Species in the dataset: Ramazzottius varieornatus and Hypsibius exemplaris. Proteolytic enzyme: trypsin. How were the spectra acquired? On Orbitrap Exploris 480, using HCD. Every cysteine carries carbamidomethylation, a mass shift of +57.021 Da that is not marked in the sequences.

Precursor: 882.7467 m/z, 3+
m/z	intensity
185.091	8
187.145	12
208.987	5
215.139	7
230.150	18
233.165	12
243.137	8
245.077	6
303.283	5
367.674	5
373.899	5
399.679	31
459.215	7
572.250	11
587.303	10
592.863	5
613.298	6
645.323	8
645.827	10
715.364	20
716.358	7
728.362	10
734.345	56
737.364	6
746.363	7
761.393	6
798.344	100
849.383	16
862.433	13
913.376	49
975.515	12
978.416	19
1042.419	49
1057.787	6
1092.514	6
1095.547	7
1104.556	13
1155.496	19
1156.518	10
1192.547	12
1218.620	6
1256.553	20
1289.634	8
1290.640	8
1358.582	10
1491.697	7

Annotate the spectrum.
572.25 y4; 798.34 y6; 399.68 y6^2; 913.38 y7; 1042.42 y8; 1155.50 y9; 1256.55 y10; 230.15 b2; 587.30 b5; 715.36 b6; 862.43 b7; 975.52 b8; 1104.56 b9; 1218.62 b10; 1289.63 b11; 645.32 b11^2; 746.36 b13^2; 734.35 y6-CH4SO; 978.42 y8-CH4SO; 1192.55 y10-CH4SO; 737.36 b13-H2O^2; 187.15 int TL-CO; 215.14 int TL; 245.08 int ED; 645.83 b11^2 iso1; 1290.64 b11 iso1

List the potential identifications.
TKEDLQFLENATTLEDPEYM(ox)SR
Match probability: 99%
Runners-up: -

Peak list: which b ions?
b2, b5, b6, b7, b8, b9, b10, b11 and b13.

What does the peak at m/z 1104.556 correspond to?
m/z 1104.556 represents b9, namely the first 9 residues (TKEDLQFLE), charge 1+.

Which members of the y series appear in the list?
y4, y6, y7, y8, y9 and y10.